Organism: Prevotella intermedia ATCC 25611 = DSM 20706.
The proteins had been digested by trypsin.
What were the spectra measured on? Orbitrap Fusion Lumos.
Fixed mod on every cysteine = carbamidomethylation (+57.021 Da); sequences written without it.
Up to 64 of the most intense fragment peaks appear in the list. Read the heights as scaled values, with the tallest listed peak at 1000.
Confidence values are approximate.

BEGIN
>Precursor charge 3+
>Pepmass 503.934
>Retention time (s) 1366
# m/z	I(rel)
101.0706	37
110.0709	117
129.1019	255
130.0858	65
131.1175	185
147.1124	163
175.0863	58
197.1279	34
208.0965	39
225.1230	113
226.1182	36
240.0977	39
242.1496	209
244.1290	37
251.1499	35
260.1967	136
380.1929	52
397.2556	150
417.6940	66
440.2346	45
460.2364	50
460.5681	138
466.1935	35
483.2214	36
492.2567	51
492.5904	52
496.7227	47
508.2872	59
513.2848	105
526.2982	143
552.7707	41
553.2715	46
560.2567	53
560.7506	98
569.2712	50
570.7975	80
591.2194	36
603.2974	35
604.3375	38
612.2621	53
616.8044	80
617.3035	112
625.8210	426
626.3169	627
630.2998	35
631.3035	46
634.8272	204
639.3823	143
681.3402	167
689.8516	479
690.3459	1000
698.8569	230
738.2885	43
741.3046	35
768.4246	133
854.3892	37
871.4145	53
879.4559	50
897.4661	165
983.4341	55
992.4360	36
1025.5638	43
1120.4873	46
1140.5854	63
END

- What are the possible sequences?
  #1 IQQDKEEIEHLK (99%)

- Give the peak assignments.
  imm. Q (101.0706), imm. H (110.0709), y1-H2O (129.1019), y1-NH3 (130.0858), y1 (147.1124), b2-NH3 (225.1230), b2 (242.1496), internal DK (244.1290), internal HL (251.1499), y2 (260.1967), internal IEH (380.1929), y3 (397.2556), y7-H2O^2 (440.2346), y4-H2O (508.2872), y8^2 (513.2848), y4 (526.2982), y9^2 (570.7975), b10-H2O^2 (616.8044), b10-H2O^2 13C (617.3035), y10-H2O^2 (625.8210), y10-NH3^2 (626.3169), y10^2 (634.8272), y5 (639.3823), y11-H2O^2 (689.8516), y11-NH3^2 (690.3459), y11^2 (698.8569), y6 (768.4246), b7-NH3 (854.3892), b7 (871.4145), y7-H2O (879.4559), y7 (897.4661), y8 (1025.5638), y9 (1140.5854)

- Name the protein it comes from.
  Chaperone protein ClpB (clpB, A0A2G9IGD8), residues 467 to 478.

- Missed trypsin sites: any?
  1 missed: after K5.

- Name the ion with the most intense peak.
  m/z 690.3459 represents y11-NH3^2, namely the last 11 residues (QQDKEEIEHLK), charge 2+ after loss of ammonia.